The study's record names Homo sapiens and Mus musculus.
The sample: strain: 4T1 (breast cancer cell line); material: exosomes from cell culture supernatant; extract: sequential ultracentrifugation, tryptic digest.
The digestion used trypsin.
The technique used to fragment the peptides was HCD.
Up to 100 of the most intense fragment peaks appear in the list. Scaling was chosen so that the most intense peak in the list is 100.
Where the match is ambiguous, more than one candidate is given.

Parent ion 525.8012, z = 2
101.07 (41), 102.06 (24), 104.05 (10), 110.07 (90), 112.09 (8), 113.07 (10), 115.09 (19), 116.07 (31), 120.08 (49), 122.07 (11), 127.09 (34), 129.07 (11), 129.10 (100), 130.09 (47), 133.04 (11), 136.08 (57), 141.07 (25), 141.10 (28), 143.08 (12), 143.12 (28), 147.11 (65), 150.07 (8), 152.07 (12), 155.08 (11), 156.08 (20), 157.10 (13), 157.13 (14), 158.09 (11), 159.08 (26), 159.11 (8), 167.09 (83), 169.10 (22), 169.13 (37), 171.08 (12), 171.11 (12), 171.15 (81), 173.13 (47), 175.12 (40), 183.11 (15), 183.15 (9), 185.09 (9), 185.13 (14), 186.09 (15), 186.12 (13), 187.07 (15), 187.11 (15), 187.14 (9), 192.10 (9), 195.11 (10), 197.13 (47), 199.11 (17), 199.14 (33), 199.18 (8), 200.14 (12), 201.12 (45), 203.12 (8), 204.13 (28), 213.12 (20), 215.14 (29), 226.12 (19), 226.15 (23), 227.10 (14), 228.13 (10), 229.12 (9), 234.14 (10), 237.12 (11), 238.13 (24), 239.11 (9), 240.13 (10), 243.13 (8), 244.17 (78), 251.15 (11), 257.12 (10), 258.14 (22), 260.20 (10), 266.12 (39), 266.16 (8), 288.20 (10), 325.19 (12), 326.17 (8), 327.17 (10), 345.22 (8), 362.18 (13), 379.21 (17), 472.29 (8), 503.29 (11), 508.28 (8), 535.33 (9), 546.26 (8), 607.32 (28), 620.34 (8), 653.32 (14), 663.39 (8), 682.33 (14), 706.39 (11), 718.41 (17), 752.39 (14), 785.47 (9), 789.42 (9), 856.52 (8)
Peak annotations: y1 (147.11); y2 (244.17); y3 (345.22); y7 (785.47); y8 (856.52); b2 (266.12); b3 (379.21); b5 (607.32); b6 (706.39); y1-H2O (129.10); y1-NH3 (130.09); y2-H2O (226.15); b7-H2O (789.42); a1 (167.09); a2 (238.13); immonium H (110.07)
Best candidate: H(cam)ALLDVTPK - low; else (cam)-HALLDVTPK - very low
The peaks do not settle the modification site.
Neutral mass: 1049.588 Da